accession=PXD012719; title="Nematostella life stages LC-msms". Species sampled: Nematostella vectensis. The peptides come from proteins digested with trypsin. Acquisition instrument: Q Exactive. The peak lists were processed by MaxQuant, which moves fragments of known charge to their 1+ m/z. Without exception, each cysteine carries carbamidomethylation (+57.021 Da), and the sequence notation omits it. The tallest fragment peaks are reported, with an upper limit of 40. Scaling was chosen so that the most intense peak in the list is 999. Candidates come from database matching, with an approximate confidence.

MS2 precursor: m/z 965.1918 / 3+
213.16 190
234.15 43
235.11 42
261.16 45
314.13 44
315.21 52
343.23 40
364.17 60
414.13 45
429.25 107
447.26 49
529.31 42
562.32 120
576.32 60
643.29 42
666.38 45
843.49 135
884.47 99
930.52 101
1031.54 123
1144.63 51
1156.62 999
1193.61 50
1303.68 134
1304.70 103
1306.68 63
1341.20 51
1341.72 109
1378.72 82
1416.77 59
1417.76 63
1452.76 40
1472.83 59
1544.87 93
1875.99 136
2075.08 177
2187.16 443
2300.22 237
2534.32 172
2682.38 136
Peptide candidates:
#1 VLFSFIGEVEDLKLFPESPAITVQSK - 0.99
PTMs: none
Calculated mass: 2892.5525 Da
Intensity explained: 66%
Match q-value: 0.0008
From protein: RRM domain-containing protein (NEMVEDRAFT_v1g203470, A7RX62)
Location: 29-54
Taxon: Nematostella vectensis
Precursor neutral mass: 2892.554 Da
Peak annotations:
213.16 190 [b2+]
234.15 43 [y2+]
235.11 42 [int(FS)]
261.16 45 [int(LF)]
314.13 44 [int(PES)]
315.21 52 [?]
343.23 40 [?]
364.17 60 [?]
414.13 45 [?]
429.25 107 [b4-H2O+]
447.26 49 [b4+]
529.31 42 [?]
562.32 120 [y5+]
576.32 60 [b5-H2O+]
643.29 42 [?]
666.38 45 [?]
843.49 135 [y8+]
884.47 99 [?]
930.52 101 [y9+]
1031.54 123 [?]
1144.63 51 [?]
1156.62 999 [y11+]
1193.61 50 [?]
1303.68 134 [y12+]
1304.70 103 [?]
1306.68 63 [?]
1341.20 51 [y24++]
1341.72 109 [?]
1378.72 82 [?]
1416.77 59 [y13+]
1417.76 63 [?]
1452.76 40 [?]
1472.83 59 [?]
1544.87 93 [y14+]
1875.99 136 [?]
2075.08 177 [?]
2187.16 443 [y20+]
2300.22 237 [y21+]
2534.32 172 [y23+]
2682.38 136 [?]